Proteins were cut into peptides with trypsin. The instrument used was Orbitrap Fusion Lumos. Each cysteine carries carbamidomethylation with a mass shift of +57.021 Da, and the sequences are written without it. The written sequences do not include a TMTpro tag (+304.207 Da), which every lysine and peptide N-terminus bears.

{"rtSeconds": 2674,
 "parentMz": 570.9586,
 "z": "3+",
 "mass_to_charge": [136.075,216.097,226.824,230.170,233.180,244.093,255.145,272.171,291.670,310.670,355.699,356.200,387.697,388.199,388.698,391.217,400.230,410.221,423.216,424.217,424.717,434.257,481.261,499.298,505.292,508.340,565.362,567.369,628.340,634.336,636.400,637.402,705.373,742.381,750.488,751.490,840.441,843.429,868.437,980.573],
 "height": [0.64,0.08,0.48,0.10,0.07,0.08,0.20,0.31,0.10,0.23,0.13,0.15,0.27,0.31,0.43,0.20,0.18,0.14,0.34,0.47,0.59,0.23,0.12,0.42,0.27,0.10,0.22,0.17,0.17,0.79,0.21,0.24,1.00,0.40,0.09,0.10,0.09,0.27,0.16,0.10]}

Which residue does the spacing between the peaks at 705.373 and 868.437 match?
The step is 163.064; tyrosine (Y) has residue mass 163.063 and matches it.

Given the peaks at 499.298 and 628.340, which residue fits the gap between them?
Measured gap 129.042 versus residue mass 129.043: a match to glutamate (E).

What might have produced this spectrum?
{"EAEAYTNEVQPR": "near certain"}

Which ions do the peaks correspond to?
705.373,b4
634.336,b3
136.075,imm(Y)
499.298,y4
742.381,y6
272.171,y2
505.292,b2
843.429,y7
434.257,b1
255.145,y2-NH3
400.230,y3
628.340,y5
868.437,b5
840.441,a5
244.093,internal NE
216.097,internal TN

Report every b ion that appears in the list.
b1, b2, b3, b4 and b5.

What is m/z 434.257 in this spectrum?
m/z 434.257 corresponds to b1, i.e. the first residue (E), charge 1+.

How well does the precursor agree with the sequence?
Calculated m/z: 570.9588; error: -0.3 ppm.